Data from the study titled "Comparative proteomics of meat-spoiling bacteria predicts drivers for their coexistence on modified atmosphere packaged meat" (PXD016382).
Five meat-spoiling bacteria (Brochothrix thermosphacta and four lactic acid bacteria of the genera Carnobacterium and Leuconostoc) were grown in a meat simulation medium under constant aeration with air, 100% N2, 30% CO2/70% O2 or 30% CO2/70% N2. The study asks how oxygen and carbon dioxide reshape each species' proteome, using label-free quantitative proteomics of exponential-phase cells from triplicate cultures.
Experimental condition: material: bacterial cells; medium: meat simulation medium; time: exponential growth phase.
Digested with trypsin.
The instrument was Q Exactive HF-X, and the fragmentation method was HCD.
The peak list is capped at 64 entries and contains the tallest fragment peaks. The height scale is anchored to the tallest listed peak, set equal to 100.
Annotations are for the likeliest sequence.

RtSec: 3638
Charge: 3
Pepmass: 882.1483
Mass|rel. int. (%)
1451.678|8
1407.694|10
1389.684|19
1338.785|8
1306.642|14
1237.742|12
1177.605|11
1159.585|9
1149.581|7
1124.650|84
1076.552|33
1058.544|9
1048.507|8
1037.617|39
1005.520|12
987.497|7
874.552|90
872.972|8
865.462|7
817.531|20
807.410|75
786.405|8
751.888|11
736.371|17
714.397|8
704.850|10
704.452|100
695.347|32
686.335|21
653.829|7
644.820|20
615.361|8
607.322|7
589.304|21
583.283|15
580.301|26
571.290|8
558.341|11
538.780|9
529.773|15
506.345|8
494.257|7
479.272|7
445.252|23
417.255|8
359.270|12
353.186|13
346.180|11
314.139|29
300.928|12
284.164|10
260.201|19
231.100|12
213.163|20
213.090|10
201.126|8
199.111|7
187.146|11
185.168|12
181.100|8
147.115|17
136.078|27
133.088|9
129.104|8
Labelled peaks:
y1	147.115
y2	260.201
y3	359.270
y4	506.345
y7	817.531
y8	874.552
y9	1037.617
y10	1124.650
y11	1237.742
y12	1338.785
b4	479.272
b6	736.371
b7	807.410
b9	1005.520
b10	1076.552
b10 2+	538.780
b11	1177.605
b11 2+	589.304
b12	1306.642
b12 2+	653.829
b13	1407.694
y1-H2O	129.104
b9-H2O	987.497
b9-H2O 2+	494.257
b10-H2O	1058.544
b10-H2O 2+	529.773
b11-H2O	1159.585
b11-H2O 2+	580.301
b12-H2O 2+	644.820
b13-H2O	1389.684
b13-H2O 2+	695.347
b14-H2O 2+	751.888
a2	201.126
int PT-H2O	181.100
int VL-CO	185.168
int PT	199.111
int TE-H2O	213.090
int VL	213.163
int TE	231.100
int PTF	346.180
int PTFV	445.252
Imm-Y	136.078
Assignment: DLIHQEAPTATETISYGIPTFVLK
Confidence in the match: firm
Formula: C121H190N28O38 | Explained intensity: 72% | Protein match: YdhG-like domain-containing protein (CKN69_03200, A0A7Z8CZT5) | Protein's organism: Carnobacterium divergens | Observed mass: 2643.423 Da | Order taken from the database: D1-H4, Q5-E6, P8-T9, I18-T20